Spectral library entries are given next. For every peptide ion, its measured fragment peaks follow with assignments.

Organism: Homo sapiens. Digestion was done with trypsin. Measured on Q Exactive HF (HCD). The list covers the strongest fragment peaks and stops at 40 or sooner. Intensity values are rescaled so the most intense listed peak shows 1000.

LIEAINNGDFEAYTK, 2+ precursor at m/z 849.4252
120.081(206) "imm(F)"
129.102(101) "y1-H2O"
136.076(183) "imm(Y)"
138.448(76)
147.113(125) "y1"
175.119(116)
182.003(75)
199.180(1000) "a2"
201.087(134) "internal EA"
227.175(626) "b2"
239.106(266)
243.134(120) "internal IE"
248.161(142) "y2"
279.134(89)
288.201(77)
314.171(301) "internal IEA"
356.217(330) "b3"
399.259(98) "a4"
411.224(177) "y3"
427.256(259) "b4"
458.187(90)
482.260(196) "y4"
505.266(132)
611.301(87) "y5"
634.247(80)
758.376(177) "y6"
784.421(370)
800.886(161)
837.139(91)
930.422(300) "y8"
964.978(80)
1044.461(211) "y9"
1141.486(99) "y10-NH3"
1158.505(507) "y10"
1234.206(84)
1271.593(130) "y11"
1342.635(161) "y12"
1471.678(136) "y13"
1472.672(143) "y13 iso1"
1699.685(75)
P(correct): 99%